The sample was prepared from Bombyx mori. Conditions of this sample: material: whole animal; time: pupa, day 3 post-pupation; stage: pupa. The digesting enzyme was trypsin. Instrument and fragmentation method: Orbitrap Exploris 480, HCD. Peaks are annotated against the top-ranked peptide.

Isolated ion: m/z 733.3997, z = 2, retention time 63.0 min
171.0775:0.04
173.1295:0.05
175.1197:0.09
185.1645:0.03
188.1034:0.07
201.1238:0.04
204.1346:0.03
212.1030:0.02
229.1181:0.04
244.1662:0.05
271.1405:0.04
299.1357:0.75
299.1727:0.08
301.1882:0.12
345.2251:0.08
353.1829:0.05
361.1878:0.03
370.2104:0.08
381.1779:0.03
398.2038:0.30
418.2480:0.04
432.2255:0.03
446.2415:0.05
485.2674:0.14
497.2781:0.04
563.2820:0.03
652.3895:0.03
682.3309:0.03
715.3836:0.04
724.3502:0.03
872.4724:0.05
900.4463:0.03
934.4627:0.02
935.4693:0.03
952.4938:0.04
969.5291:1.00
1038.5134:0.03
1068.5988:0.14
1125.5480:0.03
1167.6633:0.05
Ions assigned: y1 175.1197; y6 652.3895; y8 872.4724; y9 969.5291; y9^2 485.2674; y10 1068.5988; y11 1167.6633; b2 171.0775; b3 299.1357; b4 398.2038; b5 497.2781; y9-NH3 952.4938; b4-NH3 381.1779; a3 271.1405; a4 370.2104
Putative peptide: (+26)-SGQVVPGYGHAVLR - 0.85
Monoisotopic mass: 1464.7837 Da
Precursor error: +0.8 ppm
Explained intensity: 73%
Cleavages seen: 7 of 13
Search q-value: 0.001
Protein match: Citrate synthase (101737646, A0A8R1WJA5)
Residues: 340-353
Precursor neutral mass: 1464.785 Da
Order not shown by the fragments: S1-G2, G7-Y8, G9-L13